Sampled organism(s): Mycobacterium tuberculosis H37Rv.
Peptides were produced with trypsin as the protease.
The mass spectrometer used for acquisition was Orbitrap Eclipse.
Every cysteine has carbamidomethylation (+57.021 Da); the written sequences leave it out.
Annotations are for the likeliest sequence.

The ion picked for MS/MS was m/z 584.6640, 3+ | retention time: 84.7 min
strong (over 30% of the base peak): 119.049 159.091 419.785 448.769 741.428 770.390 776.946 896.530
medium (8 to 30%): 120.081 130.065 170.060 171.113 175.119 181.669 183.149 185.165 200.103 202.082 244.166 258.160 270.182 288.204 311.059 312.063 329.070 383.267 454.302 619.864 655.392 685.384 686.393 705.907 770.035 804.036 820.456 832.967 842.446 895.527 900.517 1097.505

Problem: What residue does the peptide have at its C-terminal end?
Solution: R = arginine.

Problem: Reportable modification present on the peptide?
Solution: No modification to report.

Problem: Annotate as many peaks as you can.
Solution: 175.119 is y1, 200.103 is b2, 288.204 is y2, 419.785 is y7^2, 619.864 is y11^2, 655.392 is y12^2, 705.907 is y13^2, 741.428 is y14^2, 776.946 is y15^2

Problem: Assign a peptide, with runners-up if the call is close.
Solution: AQAATAGIDDLRPALIR
Estimated probability: 0.99

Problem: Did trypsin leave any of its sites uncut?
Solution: None present.

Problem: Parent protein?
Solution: Dormancy associated translation inhibitor (Rv0079, P9WMA9), residues 86 to 102.

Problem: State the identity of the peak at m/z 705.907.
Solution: It is y13^2 at m/z 705.907: the last 13 residues (TAGIDDLRPALIR), charge 2+.